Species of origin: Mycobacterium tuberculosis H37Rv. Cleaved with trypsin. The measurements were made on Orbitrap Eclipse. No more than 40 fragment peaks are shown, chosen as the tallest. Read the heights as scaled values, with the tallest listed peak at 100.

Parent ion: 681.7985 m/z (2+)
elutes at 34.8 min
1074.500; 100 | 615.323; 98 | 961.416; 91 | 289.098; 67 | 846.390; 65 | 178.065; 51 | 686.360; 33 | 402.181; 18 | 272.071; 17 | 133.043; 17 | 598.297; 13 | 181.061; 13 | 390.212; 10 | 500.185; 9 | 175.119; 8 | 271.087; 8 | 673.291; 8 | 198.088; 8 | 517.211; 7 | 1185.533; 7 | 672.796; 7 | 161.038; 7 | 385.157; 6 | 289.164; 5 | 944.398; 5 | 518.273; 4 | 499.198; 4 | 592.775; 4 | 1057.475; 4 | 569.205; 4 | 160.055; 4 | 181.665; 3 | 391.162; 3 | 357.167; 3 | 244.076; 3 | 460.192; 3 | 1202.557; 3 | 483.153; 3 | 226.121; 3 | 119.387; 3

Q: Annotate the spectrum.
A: 175.12 (y(1) +R), 289.16 (y(2) +N), 390.21 (y(3) +T), 518.27 (y(4) +Q), 615.32 (y(5) +P), 686.36 (y(6) +A), 846.39 (y(7) +C[Carbamidomethyl]), 961.42 (y(8) +D), 1074.50 (y(9) +L), 1202.56 (y(10) +Q), 289.10 (b(2) +C[Carbamidomethyl]Q), 402.18 (b(3) +L), 517.21 (b(4) +D), 598.30 (y(5)-17), 944.40 (y(8)-17), 1057.48 (y(9)-17), 1185.53 (y(10)-17), 592.78 (y(10)-18^2), 271.09 (b(2)-18), 272.07 (b(2)-17), 385.16 (b(3)-17), 499.20 (b(4)-18), 500.19 (b(4)-17), 133.04 (a(1)), 672.80 (prec-18^2), 673.29 (prec-17^2), 226.12 (int. PQ)

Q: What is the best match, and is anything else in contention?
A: C[Carbamidomethyl]QLDC[Carbamidomethyl]APQTNR
P(correct): 99%

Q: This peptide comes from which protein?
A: Putative non-heme bromoperoxidase BpoC (bpoC, P9WNH1), residues 182 to 192.

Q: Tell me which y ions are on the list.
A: y1, y2, y3, y4, y5, y6, y7, y8, y9 and y10.

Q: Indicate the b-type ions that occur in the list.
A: b2, b3 and b4.

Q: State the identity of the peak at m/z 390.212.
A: That's y(3) at m/z 390.212, in other words the last 3 residues (TNR), charge 1+.